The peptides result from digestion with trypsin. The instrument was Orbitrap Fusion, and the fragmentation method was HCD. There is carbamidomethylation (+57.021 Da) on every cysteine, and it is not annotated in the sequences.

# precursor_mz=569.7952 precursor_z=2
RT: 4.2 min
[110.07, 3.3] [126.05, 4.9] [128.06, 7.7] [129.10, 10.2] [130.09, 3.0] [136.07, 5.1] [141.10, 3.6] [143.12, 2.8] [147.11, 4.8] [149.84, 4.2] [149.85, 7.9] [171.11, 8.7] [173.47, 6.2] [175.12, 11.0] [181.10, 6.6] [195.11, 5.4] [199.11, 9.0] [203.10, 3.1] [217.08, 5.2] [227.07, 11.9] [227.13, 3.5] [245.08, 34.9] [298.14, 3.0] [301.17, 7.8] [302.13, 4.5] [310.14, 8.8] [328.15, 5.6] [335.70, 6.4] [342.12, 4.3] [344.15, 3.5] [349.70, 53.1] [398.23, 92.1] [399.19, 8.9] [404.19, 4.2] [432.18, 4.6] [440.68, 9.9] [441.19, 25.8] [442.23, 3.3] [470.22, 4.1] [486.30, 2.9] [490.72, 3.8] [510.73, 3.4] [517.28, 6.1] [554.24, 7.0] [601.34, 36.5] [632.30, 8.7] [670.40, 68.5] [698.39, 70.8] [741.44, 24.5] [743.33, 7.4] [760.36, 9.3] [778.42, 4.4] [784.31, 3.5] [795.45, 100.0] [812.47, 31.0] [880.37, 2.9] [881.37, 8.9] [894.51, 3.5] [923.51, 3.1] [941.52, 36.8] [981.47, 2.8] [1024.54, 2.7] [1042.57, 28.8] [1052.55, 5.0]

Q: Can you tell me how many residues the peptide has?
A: 9 residues long.

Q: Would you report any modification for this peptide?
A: Yes, specifically a diglycine remnant of ubiquitin on K7.

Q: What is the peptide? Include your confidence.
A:
1) EDVPPPK(gg)SR - near certain

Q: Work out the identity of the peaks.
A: y6 at 795.45 | y6^2 at 398.23 | y5 at 698.39 | y5^2 at 349.70 | y4 at 601.34 | b2 at 245.08 | b2-18 at 227.07 | y1 at 175.12 | y4^2 at 301.17 | internal PP at 195.11 | a2 at 217.08 | y6-17 at 778.42 | b3 at 344.15

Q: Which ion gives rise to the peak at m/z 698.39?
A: m/z 698.39 is assigned as y5, that is, the last 5 residues (PPKSR), charge 1+.

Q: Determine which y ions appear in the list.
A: y1, y4, y5 and y6.